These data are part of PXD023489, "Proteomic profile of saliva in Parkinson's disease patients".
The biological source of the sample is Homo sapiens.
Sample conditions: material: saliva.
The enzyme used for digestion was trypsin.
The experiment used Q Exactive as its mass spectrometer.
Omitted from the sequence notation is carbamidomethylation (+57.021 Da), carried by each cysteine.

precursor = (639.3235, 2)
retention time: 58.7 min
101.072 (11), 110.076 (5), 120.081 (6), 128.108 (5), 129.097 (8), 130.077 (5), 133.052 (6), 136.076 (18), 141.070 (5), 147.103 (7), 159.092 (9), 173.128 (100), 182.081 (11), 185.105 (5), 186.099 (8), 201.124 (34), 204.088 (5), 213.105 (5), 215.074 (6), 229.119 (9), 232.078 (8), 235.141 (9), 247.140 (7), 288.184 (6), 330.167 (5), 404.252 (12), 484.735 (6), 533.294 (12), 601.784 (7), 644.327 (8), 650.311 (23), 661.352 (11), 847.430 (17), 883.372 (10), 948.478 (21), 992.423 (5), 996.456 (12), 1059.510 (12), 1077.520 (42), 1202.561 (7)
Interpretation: TVETWQEGSLK
Confidence: near certain
Mods: none
Formula: C56H88N14O20
Calculated monoisotopic mass: 1276.6299 Da
Mass error: +2.0 ppm
Share of listed intensity explained: 60%
Bond coverage: 6 of 10
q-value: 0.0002
Species: Homo sapiens
Neutral mass: 1276.632 Da
Order taken from the database: T1-V2, G8-K11
Assigned peaks:
404.252,y_4
533.294,y_5
661.352,y_6
847.430,y_7
948.478,y_8
1077.520,y_9
201.124,b_2
330.167,b_3
644.327,y_6-NH3
1059.510,y_9-H2O
173.128,a_2
229.119,VE internal
101.072,imm(Q)
159.092,imm(W)